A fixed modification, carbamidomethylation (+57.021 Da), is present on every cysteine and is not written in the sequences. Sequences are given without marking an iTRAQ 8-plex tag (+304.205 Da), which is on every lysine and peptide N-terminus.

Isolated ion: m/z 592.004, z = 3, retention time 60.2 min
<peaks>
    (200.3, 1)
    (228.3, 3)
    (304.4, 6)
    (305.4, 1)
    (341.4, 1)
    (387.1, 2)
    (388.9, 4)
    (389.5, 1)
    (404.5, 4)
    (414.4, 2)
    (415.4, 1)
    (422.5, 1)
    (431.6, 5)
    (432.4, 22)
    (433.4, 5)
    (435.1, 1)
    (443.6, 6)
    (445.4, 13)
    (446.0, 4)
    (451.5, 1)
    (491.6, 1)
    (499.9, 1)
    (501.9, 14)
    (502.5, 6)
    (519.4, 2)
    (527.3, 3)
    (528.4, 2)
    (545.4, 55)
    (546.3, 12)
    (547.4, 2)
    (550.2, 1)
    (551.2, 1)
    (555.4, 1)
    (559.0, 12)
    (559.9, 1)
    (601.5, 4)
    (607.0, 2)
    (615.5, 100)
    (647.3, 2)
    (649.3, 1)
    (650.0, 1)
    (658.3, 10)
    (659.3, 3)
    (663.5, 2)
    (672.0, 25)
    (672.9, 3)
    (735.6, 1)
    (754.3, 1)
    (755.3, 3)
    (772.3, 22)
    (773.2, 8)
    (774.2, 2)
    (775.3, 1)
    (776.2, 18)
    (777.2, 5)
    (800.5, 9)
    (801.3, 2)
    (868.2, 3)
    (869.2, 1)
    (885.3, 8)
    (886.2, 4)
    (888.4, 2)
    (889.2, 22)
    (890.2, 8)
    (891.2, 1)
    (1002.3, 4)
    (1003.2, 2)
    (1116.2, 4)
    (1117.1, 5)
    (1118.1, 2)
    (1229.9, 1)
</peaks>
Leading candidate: VDQEIINIIQER, 0.99
Modified residues: only the fixed ones
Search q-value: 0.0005
Protein: NADH dehydrogenase [ubiquinone] 1 beta subcomplex subunit 10 (Ndufb10, A6HCX0)
Measured neutral mass: 1772.990 Da
Stretches of unproven order: V1-Q3, Q10-E11
What each peak is:
- y3, 432.4
- y3+i, 433.4
- b5(2+), 445.4
- b6(2+), 501.9
- y4, 545.4
- y4+i, 546.3
- b7(2+), 559.0
- b8(2+), 615.5
- b3, 647.3
- y5, 658.3
- y5+i, 659.3
- b9(2+), 672.0
- y6-17, 755.3
- y6, 772.3
- y6+i, 773.2
- b4, 776.2
- b4+i, 777.2
- b11(2+), 800.5
- y7, 885.3
- y7+i, 886.2
- b5, 889.2
- b5+i, 890.2
- b6, 1002.3
- b6+i, 1003.2

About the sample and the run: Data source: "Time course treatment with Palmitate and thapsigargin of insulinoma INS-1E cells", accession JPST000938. The sample comes from Rattus rattus. Protease: trypsin. Acquired on LTQ Orbitrap Velos with CID. Fragment tolerance: 0.5 m/z.